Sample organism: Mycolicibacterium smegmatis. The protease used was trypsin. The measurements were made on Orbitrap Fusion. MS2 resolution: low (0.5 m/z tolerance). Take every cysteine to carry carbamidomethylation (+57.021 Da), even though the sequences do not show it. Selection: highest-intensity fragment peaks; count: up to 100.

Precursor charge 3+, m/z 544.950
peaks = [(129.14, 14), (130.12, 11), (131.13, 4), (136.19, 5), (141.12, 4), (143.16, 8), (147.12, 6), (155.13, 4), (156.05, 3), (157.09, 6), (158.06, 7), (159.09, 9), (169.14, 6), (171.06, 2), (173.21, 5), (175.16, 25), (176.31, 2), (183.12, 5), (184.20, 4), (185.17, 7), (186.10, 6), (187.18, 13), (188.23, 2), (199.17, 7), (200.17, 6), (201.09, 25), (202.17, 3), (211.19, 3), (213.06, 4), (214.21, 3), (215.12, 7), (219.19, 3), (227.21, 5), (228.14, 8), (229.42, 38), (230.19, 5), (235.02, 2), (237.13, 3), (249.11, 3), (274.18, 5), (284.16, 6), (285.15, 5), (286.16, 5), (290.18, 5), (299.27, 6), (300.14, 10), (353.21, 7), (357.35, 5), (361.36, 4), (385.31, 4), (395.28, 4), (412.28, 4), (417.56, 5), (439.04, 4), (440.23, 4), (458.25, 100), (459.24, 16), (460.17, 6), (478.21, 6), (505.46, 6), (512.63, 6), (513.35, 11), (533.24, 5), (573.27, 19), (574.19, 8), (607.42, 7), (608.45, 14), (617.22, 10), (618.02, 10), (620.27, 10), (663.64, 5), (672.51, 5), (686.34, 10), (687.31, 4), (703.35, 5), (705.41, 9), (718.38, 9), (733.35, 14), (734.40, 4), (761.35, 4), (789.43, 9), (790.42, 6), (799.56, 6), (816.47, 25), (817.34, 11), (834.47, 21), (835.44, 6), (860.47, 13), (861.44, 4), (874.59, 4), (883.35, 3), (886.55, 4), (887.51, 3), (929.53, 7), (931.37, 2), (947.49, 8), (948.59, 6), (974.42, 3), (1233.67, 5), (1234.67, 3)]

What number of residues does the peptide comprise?
16 residues in total.

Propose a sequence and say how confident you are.
AAGPHADITLLDPADR
Est. probability: 0.99

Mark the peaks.
175.16 (y1); 290.18 (y2); 458.25 (y4); 229.42 (y4^2); 573.27 (y5); 686.34 (y6); 799.56 (y7); 143.16 (b2); 620.27 (b7); 733.35 (b8); 834.47 (b9); 947.49 (b10); 157.09 (y1-H2O); 158.06 (y1-NH3); 816.47 (b9-H2O); 929.53 (b10-H2O); 705.41 (a8); 459.24 (y4 M+1); 574.19 (y5 M+1); 687.31 (y6 M+1); 734.40 (b8 M+1); 817.34 (b9-H2O M+1); 835.44 (b9 M+1)

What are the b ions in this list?
b2, b7, b8, b9 and b10.

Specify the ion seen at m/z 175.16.
The signal at m/z 175.16 is annotated y1: the last residue (R), charge 1+.